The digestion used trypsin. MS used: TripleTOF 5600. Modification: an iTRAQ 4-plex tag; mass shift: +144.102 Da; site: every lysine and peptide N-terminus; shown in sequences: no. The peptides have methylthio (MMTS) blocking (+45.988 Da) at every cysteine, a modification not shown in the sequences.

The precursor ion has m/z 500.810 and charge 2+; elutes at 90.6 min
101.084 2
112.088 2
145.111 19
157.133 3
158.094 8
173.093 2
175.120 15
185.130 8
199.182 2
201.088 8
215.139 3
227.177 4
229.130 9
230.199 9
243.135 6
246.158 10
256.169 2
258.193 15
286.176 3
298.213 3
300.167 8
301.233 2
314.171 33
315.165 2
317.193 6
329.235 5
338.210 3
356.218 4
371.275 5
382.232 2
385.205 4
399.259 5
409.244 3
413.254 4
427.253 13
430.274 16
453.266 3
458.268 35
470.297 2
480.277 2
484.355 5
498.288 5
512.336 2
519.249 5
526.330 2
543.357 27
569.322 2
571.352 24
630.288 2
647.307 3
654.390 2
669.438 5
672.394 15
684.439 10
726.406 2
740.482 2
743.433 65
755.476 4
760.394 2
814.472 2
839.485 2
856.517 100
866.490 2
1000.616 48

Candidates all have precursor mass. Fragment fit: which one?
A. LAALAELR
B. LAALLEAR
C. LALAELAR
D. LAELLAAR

Answer: D

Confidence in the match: very high, 99%
Assignments: y7 at 743.433; b3 at 458.268; int(AEL) at 314.171; y5 at 543.357; b4 at 571.352; y4 at 430.274; y6 at 672.394; b1 at 258.193; y1 at 175.120; int(AELL) at 427.253; b5 at 684.439; y2 at 246.158; a1 at 230.199; y2-17 at 229.130; int(AE) at 201.088; y3-17 at 300.167; y1-17 at 158.094; int(EL) at 243.135; y3 at 317.193; b2 at 329.235; b6 at 755.476; y4-17 at 413.254; int(ELL) at 356.218; int(EL-28) at 215.139; int(LLA) at 298.213; y6-18 at 654.390; immonium R-17 at 112.088; y5-17 at 526.330; y7-17 at 726.406; int(AE-28) at 173.093; a2 at 301.233
Apparently also in the isolation window: ILLQGALQGTDAR, charge 3, m/z 500.62; its peaks: b2 at 371.275; y5 at 519.249; y6 at 647.307; b5 at 669.438; y7 at 760.394